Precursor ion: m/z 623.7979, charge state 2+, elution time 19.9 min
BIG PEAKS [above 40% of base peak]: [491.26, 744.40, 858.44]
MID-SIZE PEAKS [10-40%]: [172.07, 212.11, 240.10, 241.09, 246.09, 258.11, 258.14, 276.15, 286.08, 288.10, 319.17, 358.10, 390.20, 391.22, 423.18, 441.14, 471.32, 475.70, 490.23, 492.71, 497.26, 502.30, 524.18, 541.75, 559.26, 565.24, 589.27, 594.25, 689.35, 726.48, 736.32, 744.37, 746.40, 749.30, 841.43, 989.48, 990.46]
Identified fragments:
y(3) +GSR: 319.17
y(4) +A: 390.20
y(5) +T: 491.26
y(8) +GPV: 744.40
y(9) +N: 858.44
y(10) +M: 989.48
b(2) +EQ: 258.11
y(9)-NH3: 841.43
b(2)-H2O: 240.10
Matches:
1. EQMNGPVTAGSR 99%
PTMs: none; Molecular formula: C49H83N17O19S; Calculated mass: 1245.5772 Da; Bond coverage: 6 of 11; Observed mass: 1245.581 Da; Peptide ends: one end was not made by the enzyme

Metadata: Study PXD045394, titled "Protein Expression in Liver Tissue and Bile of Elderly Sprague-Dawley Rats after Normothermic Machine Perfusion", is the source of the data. The sample derives from Rattus norvegicus. Conditions of this sample: strain: Sprague-Dawley; material: liver tissue. Protease used: trypsin. Instrument = impact II.